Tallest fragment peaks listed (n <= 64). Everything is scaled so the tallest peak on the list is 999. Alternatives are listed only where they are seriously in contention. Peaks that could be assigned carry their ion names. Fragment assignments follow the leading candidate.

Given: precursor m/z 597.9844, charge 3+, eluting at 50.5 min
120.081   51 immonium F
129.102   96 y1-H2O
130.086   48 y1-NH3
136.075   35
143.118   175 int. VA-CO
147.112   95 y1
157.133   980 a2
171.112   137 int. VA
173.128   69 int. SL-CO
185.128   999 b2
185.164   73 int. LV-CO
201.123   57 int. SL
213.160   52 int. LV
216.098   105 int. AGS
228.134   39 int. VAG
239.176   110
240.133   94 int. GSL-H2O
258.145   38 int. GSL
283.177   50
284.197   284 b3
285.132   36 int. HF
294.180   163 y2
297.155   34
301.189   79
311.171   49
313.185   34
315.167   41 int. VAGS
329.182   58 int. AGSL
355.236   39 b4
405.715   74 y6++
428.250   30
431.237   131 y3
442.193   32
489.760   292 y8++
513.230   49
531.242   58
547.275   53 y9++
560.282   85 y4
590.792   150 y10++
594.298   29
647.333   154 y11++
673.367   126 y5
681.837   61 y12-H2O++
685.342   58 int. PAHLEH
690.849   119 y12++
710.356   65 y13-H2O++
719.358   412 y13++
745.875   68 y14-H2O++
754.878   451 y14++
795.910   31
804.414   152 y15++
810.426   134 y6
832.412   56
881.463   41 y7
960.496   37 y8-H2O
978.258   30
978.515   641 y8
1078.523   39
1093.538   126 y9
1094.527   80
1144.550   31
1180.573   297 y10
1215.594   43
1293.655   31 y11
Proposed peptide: ALVAGSLSDPAHLEHFK, probability 0.99
Elemental formula: C81H126N22O24
Theoretical neutral mass: 1790.9315 Da
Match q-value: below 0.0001
Protein match: Apolipoprotein M (A0A8C4EC96)
Protein's organism: Dicentrarchus labrax
Precursor neutral mass: 1790.931 Da
Order not fixed by the main ion series: A1-L2

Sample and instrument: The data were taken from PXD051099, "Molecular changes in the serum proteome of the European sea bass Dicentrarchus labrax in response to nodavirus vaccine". Sample from Dicentrarchus labrax. Experimental condition: material: blood serum. The protease here was trypsin. The mass spectrometer was Orbitrap Exploris 480.